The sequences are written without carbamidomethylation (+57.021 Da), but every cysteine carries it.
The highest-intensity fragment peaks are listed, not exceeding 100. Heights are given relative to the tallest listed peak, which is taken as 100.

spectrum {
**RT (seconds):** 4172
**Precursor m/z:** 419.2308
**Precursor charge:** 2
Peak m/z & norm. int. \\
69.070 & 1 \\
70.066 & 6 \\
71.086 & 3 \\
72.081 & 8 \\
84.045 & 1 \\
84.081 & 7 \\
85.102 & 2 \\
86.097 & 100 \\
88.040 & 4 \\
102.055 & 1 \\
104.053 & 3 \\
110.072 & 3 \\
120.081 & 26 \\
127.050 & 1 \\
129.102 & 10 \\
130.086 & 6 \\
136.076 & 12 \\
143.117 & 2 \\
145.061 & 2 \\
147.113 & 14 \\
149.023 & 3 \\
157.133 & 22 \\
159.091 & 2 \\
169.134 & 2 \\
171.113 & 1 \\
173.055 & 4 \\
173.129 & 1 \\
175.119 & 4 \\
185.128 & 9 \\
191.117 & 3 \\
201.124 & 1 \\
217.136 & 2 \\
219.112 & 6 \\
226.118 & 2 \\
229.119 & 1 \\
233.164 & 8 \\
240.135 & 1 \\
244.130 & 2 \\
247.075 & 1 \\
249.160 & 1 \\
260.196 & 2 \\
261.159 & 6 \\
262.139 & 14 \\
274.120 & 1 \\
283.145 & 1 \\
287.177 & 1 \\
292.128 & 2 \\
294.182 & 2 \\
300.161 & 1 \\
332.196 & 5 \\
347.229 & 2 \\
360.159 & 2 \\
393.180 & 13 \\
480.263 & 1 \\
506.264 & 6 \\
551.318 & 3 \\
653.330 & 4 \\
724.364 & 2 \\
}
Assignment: LAFIMDK
Assignment confidence: 0.65
Close rivals: LAFLMDK (confidence 0.35)
The I/L forms fit the peaks equally well.
Peak identities under the best match:
* 147.11 = y1+
* 262.14 = y2+
* 393.18 = y3+
* 506.26 = y4+
* 653.33 = y5+
* 724.36 = y6+
* 185.13 = b2+
* 332.20 = b3+
* 129.10 = y1-H2O+
* 130.09 = y1-NH3+
* 244.13 = y2-H2O+
* 157.13 = a2+
* 191.12 = internal-AF-CO
* 219.11 = internal-AF
* 233.16 = internal-FI-CO
* 247.08 = internal-MD
* 261.16 = internal-FI
* 360.16 = internal-IMD
* 84.08 = K-NH3 immonium
* 86.10 = L/I immonium
* 88.04 = D immonium
* 104.05 = M immonium
* 120.08 = F immonium

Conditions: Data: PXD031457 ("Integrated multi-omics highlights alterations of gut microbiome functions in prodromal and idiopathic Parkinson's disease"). The protease here was trypsin. The data come from Q Exactive HF.